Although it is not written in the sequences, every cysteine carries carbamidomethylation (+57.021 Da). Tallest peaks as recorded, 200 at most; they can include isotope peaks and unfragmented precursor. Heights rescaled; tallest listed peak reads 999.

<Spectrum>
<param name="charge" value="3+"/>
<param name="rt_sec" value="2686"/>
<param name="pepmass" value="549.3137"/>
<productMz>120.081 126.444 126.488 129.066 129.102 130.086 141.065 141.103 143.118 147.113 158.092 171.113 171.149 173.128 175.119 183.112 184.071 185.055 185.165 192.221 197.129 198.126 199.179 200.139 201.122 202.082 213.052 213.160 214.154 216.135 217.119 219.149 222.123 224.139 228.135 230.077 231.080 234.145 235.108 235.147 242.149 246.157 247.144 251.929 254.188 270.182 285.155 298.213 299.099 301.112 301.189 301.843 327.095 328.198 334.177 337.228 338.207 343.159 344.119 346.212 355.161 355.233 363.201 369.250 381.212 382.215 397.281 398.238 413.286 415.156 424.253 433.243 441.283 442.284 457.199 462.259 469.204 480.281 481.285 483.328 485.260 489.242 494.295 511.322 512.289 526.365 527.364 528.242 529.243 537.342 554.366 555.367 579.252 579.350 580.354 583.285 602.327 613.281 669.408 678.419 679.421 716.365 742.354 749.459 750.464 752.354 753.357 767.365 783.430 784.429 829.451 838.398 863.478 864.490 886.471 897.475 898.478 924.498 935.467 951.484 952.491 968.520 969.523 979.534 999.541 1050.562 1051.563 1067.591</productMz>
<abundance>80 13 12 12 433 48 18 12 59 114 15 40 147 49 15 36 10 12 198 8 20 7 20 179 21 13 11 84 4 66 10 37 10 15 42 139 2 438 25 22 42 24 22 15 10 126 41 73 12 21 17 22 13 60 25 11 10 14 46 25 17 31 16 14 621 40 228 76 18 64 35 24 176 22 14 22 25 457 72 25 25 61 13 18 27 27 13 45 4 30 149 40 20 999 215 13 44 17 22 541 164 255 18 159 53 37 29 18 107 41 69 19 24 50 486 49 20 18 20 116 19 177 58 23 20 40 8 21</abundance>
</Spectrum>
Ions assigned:
147.113 → y1 +K
234.145 → y2 +S
381.212 → y3 +F
480.281 → y4 +V
579.350 → y5 +V
678.419 → y6 +V
749.459 → y7 +A
200.139 → b2 +AK
328.198 → b3 +Q
441.283 → b4 +L
554.366 → b5 +I
783.430 → b7 +ND
897.475 → b8 +N
968.520 → b9 +A
1067.591 → b10 +V
129.102 → y1-H2O
130.086 → y1-NH3
216.135 → y2-H2O
217.119 → y2-NH3
363.201 → y3-H2O
183.112 → b2-NH3
424.253 → b4-NH3
537.342 → b5-NH3
951.484 → b9-NH3
1050.562 → b10-NH3
413.286 → a4
143.118 → int(AV-CO)
171.113 → int(AV)
202.082 → int(ND-CO)
214.154 → int(QL-CO)
219.149 → int(VF-CO)
228.135 → int(IN)
230.077 → int(ND)
235.108 → int(FS)
242.149 → int(QL)
247.144 → int(VF)
270.182 → int(AVV)
285.155 → int(NAV)
298.213 → int(VVV)
301.112 → int(DNA)
334.177 → int(VFS)
343.159 → int(IND)
344.119 → int(NDN)
346.212 → int(VVF)
355.233 → int(QLI)
369.250 → int(AVVV)
415.156 → int(NDNA)
433.243 → int(VVFS)
483.328 → int(KQLI)
120.081 → imm F
231.080 → int(ND) M+1
235.147 → y2 M+1
382.215 → y3 M+1
442.284 → b4 M+1
481.285 → y4 M+1
555.367 → b5 M+1
580.354 → y5 M+1
679.421 → y6 M+1
750.464 → y7 M+1
784.429 → b7 M+1
898.478 → b8 M+1
952.491 → b9-NH3 M+1
969.523 → b9 M+1
1051.563 → b10-NH3 M+1
ID: AKQLINDNAVVVFSK
Probability: 99%
Modifications: none
Calculated monoisotopic mass: 1644.9199 Da
Mass error: -0.4 ppm
Matched intensity: 72%
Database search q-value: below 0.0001
Protein: Glutaredoxin domain-containing protein (SMACR_03922, A0A8S9A1F4)
Residues: 96-110
Taxon: Sordaria macrospora
Neutral mass: 1644.919 Da

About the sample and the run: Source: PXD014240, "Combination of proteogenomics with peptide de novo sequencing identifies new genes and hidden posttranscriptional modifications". Taxonomy: Sordaria macrospora. Experimental condition: strain: R19027 (wild type); genotype: wild type; genome: PRJNA391581; material: mycelium; time: 7 days; medium: BMM liquid medium; method: trypsin digestion, pH 8. Proteins were cut into peptides with trypsin.